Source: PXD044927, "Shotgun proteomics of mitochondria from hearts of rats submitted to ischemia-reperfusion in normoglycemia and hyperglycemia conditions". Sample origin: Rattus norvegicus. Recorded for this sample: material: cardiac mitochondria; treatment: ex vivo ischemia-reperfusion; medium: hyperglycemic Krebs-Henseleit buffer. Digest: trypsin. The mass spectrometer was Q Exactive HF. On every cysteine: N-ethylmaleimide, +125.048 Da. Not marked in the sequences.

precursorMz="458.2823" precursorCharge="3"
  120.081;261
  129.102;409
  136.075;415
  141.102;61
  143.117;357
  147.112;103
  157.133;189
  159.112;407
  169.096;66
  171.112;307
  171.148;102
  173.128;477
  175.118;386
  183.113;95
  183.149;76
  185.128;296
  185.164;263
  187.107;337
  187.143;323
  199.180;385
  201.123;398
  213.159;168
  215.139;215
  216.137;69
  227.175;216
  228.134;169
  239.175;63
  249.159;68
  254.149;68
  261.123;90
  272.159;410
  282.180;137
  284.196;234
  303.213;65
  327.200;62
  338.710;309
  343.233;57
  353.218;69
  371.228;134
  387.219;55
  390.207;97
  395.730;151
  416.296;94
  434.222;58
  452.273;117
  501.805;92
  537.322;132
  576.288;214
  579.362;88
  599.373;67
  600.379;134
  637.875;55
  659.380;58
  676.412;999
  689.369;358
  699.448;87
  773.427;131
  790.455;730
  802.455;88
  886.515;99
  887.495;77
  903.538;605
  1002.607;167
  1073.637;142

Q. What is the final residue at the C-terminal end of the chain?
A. Residue: arginine (R).

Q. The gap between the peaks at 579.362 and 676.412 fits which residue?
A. Between the peaks lies a gap of 97.050, matching proline (P), for which the residue mass is 97.053.

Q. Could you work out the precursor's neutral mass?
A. Multiplying (m/z − 1.00728) by 3 gives a neutral mass of 1371.825 Da.

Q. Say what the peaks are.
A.
y(1): 175.118
y(2): 303.213
y(3): 416.296
y(4): 579.362
y(5): 676.412
y(5)(2+): 338.710
y(6): 790.455
y(6)(2+): 395.730
y(7): 903.538
y(7)(2+): 452.273
y(8): 1002.607
y(8)(2+): 501.805
y(9): 1073.637
y(9)(2+): 537.322
b(2): 187.107
b(4): 371.228
y(5)-17: 659.380
y(6)-17: 773.427
y(6)-17(2+): 387.219
y(7)-17: 886.515
b(2)-18: 169.096
b(3)-18: 282.180
b(4)-18: 353.218
a(2): 159.112
a(4): 343.233
AV-28 internal: 143.117
LA-28 internal: 157.133
AV internal: 171.112
SL-28 internal: 173.128
SL-18 internal: 183.113
LA internal: 185.128
VL-28 internal: 185.164
SL internal: 201.123
VL internal: 213.159
LN internal: 228.134
SLA-18 internal: 254.149
PY internal: 261.123
SLA internal: 272.159
LAV internal: 284.196
VLN internal: 327.200
Y immonium: 136.075

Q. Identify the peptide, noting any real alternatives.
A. VSLAVLNPYIKR (very high, 99%)

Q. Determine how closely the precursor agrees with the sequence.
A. By calculation the m/z is 458.2819, which means an error of +0.9 ppm.